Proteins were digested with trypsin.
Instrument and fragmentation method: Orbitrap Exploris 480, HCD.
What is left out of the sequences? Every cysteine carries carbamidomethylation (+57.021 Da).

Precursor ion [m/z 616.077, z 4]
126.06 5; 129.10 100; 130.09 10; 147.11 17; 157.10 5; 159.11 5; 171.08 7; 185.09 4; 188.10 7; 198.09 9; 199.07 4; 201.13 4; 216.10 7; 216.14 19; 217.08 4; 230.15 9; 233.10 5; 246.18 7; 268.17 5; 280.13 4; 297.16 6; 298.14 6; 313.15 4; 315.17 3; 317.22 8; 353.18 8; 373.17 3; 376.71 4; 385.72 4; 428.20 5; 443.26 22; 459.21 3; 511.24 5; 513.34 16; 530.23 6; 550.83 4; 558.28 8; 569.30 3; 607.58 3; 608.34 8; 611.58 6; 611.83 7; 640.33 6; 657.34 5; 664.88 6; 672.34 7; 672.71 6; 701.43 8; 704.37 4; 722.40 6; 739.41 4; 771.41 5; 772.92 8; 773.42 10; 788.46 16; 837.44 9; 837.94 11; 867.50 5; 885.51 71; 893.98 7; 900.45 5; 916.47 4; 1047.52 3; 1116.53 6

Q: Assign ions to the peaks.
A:
  147.11 y1
  246.18 y2
  317.22 y3
  159.11 y3++
  513.34 y5
  701.43 y7
  788.46 y8
  885.51 y9
  443.26 y9++
  550.83 y11++
  608.34 y12++
  664.88 y13++
  722.40 y14++
  772.92 y15++
  893.98 y17++
  672.71 y19+++
  216.10 b2
  315.17 b3
  837.44 b15++
  129.10 y1-H2O
  130.09 y1-NH3
  867.50 y9-H2O
  198.09 b2-H2O
  199.07 b2-NH3
  297.16 b3-H2O
  298.14 b3-NH3
  428.20 b4-H2O
  530.23 b5-NH3
  657.34 b6-H2O
  771.41 b7-NH3
  385.72 b7-H2O++
  900.45 b8-NH3
  1116.53 b10-NH3
  558.28 b10-H2O++
  672.34 b12-H2O++
  188.10 a2
  611.58 parent-H2O++++
  611.83 parent-NH3++++
  157.10 PS-CO internal
  185.09 PS internal
  216.14 SK internal
  217.08 TD internal
  230.15 TK internal
  233.10 MT internal
  268.17 PVA internal
  373.17 PSST internal
  459.21 LETD internal
  569.30 PSSTPV internal
  773.42 y15++ iso1
  837.94 b15++ iso1

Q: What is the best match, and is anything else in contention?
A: QSVMTKLETDLDSKPSSTPVAVK, probability 99%

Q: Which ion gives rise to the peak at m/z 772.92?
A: m/z 772.92 is identified as y15++, representing the last 15 residues (TDLDSKPSSTPVAVK), charge 2+.